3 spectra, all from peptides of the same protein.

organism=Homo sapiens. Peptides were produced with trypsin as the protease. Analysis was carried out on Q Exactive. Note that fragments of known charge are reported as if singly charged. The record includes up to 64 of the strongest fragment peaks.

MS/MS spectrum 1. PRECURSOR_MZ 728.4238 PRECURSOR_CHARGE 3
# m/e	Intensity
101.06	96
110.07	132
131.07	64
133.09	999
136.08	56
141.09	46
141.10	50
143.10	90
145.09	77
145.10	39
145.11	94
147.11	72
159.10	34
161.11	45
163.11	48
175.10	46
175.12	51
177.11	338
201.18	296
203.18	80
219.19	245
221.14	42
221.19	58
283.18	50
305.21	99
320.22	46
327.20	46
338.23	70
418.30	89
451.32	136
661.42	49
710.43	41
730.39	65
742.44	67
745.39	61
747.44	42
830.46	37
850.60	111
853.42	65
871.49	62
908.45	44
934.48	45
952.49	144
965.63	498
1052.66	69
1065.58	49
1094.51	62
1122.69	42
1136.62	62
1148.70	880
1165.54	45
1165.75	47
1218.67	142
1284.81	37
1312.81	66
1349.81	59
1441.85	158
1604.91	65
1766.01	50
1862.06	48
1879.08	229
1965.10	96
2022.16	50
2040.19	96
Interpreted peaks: y1 +K[iTRAQ8plex] 451.32 | y3 +YQ 742.44 | y4 +E 871.49 | y7 +SLF 1218.67 | y9 +K[iTRAQ8plex]N[Deamidated] 1766.01 | b1 +[iTRAQ8plex]-L 418.30 | b2 +K[iTRAQ8plex] 850.60 | b3 +N[Deamidated] 965.63 | b4 +S 1052.66 | b5 +L 1165.75 | b6 +F 1312.81 | b7 +E 1441.85 | b8 +Y 1604.91 | a6 1284.81 | Imm-Y 136.08 | intact tag 305.21
What it could be:
  [iTRAQ8plex]-LK[iTRAQ8plex]N[Deamidated]SLFEYQK[iTRAQ8plex] | 0.90

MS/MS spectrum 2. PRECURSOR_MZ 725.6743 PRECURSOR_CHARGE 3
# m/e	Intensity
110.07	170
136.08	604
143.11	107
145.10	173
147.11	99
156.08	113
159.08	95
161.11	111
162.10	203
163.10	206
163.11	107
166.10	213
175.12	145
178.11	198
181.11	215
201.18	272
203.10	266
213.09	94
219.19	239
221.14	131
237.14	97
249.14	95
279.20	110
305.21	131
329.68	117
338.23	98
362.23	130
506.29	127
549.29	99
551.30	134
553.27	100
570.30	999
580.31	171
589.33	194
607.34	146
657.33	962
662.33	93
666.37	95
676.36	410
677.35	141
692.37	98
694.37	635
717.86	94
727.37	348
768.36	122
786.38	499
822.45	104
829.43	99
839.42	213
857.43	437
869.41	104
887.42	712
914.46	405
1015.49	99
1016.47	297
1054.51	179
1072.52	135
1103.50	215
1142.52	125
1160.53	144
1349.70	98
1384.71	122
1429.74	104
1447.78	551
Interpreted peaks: y2 +PS 203.10 | y5 +PRN 570.30 | y6 +S 657.33 | y7 +E 786.38 | y8 +T 887.42 | y9 +E 1016.47 | y10 +S 1103.50 | y11 +G 1160.53 | b3 +[iTRAQ8plex]-GGS 506.29 | b4 +T 607.34 | b5 +S 694.37 | b6 +Y 857.43 | b7 +G 914.46 | b9 +TG 1072.52 | y5-NH3 553.27 | y7-H2O 768.36 | y8-H2O 869.41 | y11-H2O 1142.52 | b4-H2O 589.33 | b5-H2O 676.36 | b6-H2O 839.42 | b9-H2O 1054.51 | internal GT 159.08 | Imm-Y 136.08 | intact tag 305.21
What it could be:
  [iTRAQ8plex]-GGSTSYGTGSETESPRNPS | 0.99

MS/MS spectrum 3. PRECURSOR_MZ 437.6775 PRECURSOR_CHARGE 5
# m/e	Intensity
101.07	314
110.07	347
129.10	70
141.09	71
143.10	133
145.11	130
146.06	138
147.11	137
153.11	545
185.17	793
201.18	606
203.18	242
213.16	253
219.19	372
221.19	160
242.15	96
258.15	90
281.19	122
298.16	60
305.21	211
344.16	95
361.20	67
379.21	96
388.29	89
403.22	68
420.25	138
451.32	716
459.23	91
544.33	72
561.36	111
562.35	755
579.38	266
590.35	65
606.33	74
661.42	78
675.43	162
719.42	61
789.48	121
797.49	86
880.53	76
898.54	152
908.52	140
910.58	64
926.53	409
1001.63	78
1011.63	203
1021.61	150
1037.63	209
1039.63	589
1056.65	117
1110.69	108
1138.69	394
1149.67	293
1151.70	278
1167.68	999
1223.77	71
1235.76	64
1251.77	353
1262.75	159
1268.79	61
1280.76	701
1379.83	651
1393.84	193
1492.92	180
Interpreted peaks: y1 +K[iTRAQ8plex] 451.32 | y2 +Q 579.38 | b2 +VI 213.16 | b6 1001.63 | b7 +H 1138.69 | b8 +I 1251.77 | b9 +Q 1379.83 | b10 +L 1492.92 | y2-H2O 561.36 | y2-NH3 562.35 | y9-NH3 1393.84 | a2 185.17 | a7 1110.69 | a8 1223.77 | internal QHI 379.21 | internal EK[iTRAQ8plex]V 661.42 | internal EK[iTRAQ8plex]VQ 789.48 | internal K[iTRAQ8plex]VQH 797.49 | Imm-Q 101.07 | Imm-H 110.07 | intact tag 305.21
What it could be:
  VIEK[iTRAQ8plex]VQHIQLLQK[iTRAQ8plex] | 0.99

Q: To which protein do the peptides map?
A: Fibrinogen alpha chain (FGA, P02671).

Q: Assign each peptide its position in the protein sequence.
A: LKNSLFEYQK (88-97), VIEKVQHIQLLQK (145-157), GGSTSYGTGSETESPRNPS (272-290).

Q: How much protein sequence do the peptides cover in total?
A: 42 of 866 amino acid residues (5%).